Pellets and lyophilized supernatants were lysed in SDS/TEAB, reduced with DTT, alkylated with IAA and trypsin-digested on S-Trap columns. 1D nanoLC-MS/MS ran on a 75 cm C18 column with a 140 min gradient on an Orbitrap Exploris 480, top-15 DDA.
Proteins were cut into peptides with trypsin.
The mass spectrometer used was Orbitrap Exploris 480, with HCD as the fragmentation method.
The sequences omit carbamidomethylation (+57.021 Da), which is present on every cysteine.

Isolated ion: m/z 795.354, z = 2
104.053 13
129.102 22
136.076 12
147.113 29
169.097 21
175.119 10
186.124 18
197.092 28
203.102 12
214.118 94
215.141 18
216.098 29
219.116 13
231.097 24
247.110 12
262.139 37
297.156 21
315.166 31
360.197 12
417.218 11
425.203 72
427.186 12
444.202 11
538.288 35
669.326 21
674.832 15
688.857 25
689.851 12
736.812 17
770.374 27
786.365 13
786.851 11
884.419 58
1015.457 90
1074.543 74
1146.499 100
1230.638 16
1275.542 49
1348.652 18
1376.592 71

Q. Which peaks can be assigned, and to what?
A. 147.113: y1 +K | 262.139: y2 +D | 425.203: y3 +Y | 538.288: y4 +I | 669.326: y5 +M | 770.374: y6 +T | 884.419: y7 +N | 1015.457: y8 +M | 1146.499: y9 +M | 1275.542: y10 +E | 1376.592: y11 +T | 214.118: b2 +VN | 315.166: b3 +T | 129.102: y1-H2O | 736.812: y12-H2O++ | 197.092: b2-NH3 | 297.156: b3-H2O | 427.186: b4-NH3 | 186.124: a2 | 203.102: internal TE-CO | 216.098: internal NT | 231.097: internal TE | 104.053: imm. M | 136.076: imm. Y

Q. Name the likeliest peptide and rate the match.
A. VNTEMMNTMIYDK 99%

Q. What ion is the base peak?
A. The signal at m/z 1146.499 is annotated y9: the last 9 residues (MMNTMIYDK), charge 1+.

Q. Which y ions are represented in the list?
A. y1, y2, y3, y4, y5, y6, y7, y8, y9, y10 and y11.

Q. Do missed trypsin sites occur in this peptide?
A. Missed cleavages: none.